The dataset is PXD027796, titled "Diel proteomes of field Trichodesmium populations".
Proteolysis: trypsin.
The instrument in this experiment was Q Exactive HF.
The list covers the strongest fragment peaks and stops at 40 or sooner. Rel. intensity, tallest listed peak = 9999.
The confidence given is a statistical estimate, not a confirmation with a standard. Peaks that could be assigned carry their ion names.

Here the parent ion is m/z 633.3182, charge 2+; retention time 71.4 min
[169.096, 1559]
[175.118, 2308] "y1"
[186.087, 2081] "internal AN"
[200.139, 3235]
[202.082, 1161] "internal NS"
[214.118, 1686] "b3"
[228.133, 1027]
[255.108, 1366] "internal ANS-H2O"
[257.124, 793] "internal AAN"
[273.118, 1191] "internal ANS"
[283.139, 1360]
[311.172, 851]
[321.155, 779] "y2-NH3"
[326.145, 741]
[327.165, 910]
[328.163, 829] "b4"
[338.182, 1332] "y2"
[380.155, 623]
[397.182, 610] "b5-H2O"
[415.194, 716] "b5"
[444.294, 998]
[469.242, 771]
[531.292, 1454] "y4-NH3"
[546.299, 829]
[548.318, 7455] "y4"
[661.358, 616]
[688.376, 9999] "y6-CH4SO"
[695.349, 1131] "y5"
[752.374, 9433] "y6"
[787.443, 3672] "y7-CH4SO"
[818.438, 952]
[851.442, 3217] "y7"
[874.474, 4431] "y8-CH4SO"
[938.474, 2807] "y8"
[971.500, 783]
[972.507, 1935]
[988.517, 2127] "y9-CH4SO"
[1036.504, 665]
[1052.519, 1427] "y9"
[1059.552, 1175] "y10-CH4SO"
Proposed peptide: AAANSVGM[+15.9949]PLYR
Estimated confidence: 99%
PTMs: oxidation on M8 | Monoisotopic mass: 1264.6234 Da | Precursor error: -1.2 ppm | Backbone bonds with an ion: 8 of 11 | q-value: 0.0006 | Measured neutral mass: 1264.622 Da | Residues whose order the peaks leave open: P9-L10